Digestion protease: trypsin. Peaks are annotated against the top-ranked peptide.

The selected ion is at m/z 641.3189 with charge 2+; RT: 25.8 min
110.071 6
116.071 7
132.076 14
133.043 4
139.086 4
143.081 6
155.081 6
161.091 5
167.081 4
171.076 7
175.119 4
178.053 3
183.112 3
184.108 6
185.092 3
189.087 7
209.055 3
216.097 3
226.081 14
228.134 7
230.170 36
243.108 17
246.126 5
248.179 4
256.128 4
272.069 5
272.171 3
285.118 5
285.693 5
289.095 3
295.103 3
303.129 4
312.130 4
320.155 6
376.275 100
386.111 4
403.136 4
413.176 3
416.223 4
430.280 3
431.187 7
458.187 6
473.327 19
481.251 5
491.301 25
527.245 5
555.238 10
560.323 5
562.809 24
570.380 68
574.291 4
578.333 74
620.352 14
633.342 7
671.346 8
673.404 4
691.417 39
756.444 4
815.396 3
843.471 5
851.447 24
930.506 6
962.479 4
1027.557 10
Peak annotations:
| m/z | ion |
|---|---|
| 376.275 | y_1 |
| 491.301 | y_2 |
| 578.333 | y_3 |
| 691.417 | y_4 |
| 851.447 | y_5 |
| 189.087 | b_2 |
| 303.129 | b_3 |
| 431.187 | b_4 |
| 560.323 | y_3-H2O |
| 673.404 | y_4-H2O |
| 962.479 | y_6-NH3 |
| 481.251 | y_6-H2O^2+ |
| 171.076 | b_2-H2O |
| 285.118 | b_3-H2O |
| 413.176 | b_4-H2O |
| 161.091 | a_2 |
| 216.097 | int TN |
| 243.108 | int NQ |
| 289.095 | int QC[Carbamidomethyl] |
| 403.136 | int NQC[Carbamidomethyl] |
| 133.043 | C(cam) immonium |
| 230.170 | intact tag |
Shortlist:
* STNQC[Carbamidomethyl]LSDK[TMT6plex] | high
Elemental formula: C48[13C]4H89N14[15N]O20S
Calculated mass: 1280.6234 Da
Precursor error: -0.1 ppm
Observed mass: 1280.623 Da